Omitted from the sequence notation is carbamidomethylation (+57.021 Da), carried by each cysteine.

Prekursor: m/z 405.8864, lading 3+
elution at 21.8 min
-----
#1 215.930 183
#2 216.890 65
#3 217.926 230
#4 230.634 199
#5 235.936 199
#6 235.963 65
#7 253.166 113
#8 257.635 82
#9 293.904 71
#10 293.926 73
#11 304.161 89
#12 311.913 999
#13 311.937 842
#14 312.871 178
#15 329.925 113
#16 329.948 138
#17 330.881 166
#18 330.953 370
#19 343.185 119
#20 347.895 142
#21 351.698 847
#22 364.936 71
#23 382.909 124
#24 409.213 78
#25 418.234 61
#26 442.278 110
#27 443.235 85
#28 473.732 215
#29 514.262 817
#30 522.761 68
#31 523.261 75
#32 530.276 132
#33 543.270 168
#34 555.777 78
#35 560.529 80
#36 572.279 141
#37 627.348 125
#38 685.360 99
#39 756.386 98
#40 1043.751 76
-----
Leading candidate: LREDLERER
Confidence: 99%
Chemical formula: C49H86N18O18 | Calculated monoisotopic mass: 1214.6367 Da | Intensity explained: 41% | Backbone bonds with an ion: 6 of 8 | Species: Chaetomium thermophilum | Precursor neutral mass: 1214.637 Da | Order taken from the database: L1-R2, E8-R9
Interpreted peaks: 230.634 y3(2+) | 253.166 b2-17 | 257.635 b4(2+) | 304.161 y2 | 343.185 y5-17(2+) | 351.698 y5(2+) | 409.213 y6(2+) | 443.235 y3-17 | 473.732 y7(2+) | 514.262 b4 | 543.270 y8-17(2+) | 572.279 y4-17 | 627.348 b5 | 685.360 y5-17 | 756.386 b6

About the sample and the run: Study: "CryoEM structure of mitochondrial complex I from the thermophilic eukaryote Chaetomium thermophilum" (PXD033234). Biological source: Thermochaetoides thermophila. Conditions of this sample: material: purified mitochondrial complex I. Protease: trypsin. The measurements used Orbitrap Fusion Lumos as the mass spectrometer and HCD for fragmentation.